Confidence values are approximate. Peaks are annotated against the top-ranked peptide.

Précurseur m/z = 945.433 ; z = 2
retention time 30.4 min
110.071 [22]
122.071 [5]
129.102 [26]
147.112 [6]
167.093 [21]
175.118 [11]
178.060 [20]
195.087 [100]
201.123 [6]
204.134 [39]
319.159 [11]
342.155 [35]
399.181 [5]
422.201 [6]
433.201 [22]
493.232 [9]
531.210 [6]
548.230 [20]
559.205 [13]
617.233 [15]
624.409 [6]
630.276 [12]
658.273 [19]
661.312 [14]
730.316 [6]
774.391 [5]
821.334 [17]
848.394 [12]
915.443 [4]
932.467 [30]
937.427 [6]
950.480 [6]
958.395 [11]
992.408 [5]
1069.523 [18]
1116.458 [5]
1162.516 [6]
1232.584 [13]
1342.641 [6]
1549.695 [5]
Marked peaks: [(147.11, "y1"), (204.13, "y2"), (319.16, "y3"), (433.20, "y4"), (548.23, "y5"), (661.31, "y6"), (774.39, "y7"), (932.47, "y9"), (1069.52, "y10"), (1232.58, "y11"), (848.39, "y15^2+"), (195.09, "b2"), (342.16, "b3"), (399.18, "b4"), (559.21, "b5"), (658.27, "b6"), (821.33, "b7"), (958.40, "b8"), (1116.46, "b10"), (1342.64, "b12"), (129.10, "y1-18"), (531.21, "y5-17"), (915.44, "y9-17"), (167.09, "a2"), (630.28, "a6"), (110.07, "imm. H")]
Sequences that fit: {"GHFGC[Carbamidomethyl]VYHGTLLDNDGK": "confident"}
Modifications: carbamidomethylation on C5 | Formula: C82H120N24O26S | Monoisotopic mass: 1888.8526 Da | Intensity explained: 82% | Bonds covered: 14 of 16 | Protein's organism: Homo sapiens | Residues whose order the peaks leave open: G1-H2, G9-T10

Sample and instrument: The material is from Homo sapiens. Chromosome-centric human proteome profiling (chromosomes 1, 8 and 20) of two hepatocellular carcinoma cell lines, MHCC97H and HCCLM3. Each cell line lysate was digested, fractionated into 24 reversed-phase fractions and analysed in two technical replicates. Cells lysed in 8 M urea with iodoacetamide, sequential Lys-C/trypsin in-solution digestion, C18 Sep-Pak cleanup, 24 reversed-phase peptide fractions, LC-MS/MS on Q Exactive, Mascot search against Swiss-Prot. Sample conditions: run type: fraction series; strain: HCCLM3; material: cells; health: hepatocellular carcinoma; method: Q Exactive, data-dependent LC-MS/MS. Spectra were acquired by HCD fragmentation.